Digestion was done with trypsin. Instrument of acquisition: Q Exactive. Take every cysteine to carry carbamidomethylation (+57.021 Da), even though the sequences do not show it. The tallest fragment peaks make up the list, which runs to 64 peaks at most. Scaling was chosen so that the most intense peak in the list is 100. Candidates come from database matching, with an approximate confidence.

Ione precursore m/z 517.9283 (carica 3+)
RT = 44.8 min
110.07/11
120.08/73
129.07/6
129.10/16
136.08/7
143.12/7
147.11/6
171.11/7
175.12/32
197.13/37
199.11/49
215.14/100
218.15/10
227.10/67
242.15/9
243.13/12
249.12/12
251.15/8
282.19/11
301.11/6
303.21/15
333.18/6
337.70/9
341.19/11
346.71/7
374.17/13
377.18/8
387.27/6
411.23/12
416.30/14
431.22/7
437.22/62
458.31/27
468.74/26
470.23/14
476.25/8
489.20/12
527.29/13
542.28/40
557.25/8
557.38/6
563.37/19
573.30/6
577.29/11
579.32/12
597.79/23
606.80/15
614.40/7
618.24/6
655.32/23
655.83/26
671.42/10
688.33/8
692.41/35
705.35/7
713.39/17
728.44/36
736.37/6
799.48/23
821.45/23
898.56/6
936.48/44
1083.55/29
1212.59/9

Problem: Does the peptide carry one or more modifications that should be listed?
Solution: Yes, it carries deamidation on N6.

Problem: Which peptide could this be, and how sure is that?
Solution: ELPEFN[+0.9840]EEFIKR (prob. 0.99)

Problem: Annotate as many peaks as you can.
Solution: a2 215.14 | imm F 120.08 | internal-PE 227.10 | y10+++ 437.22 | internal-PE-CO 199.11 | y7 936.48 | y8++ 542.28 | y5 692.41 | y1 175.12 | y8 1083.55 | y10++ iso1 655.83 | y7++ 468.74 | y9-H2O++ 597.79 | y10++ 655.32 | y6 821.45 | y4 563.37 | y9++ 606.80 | y2 303.21 | y3 416.30 | internal-PEF 374.17 | y6++ 411.23 | b2 243.13 | internal-PEFN[+0.9840] 489.20 | y4++ 282.19 | y5-H2O++ 337.70 | y9 1212.59 | y5++ 346.71 | internal-PEFN[+0.9840]E 618.24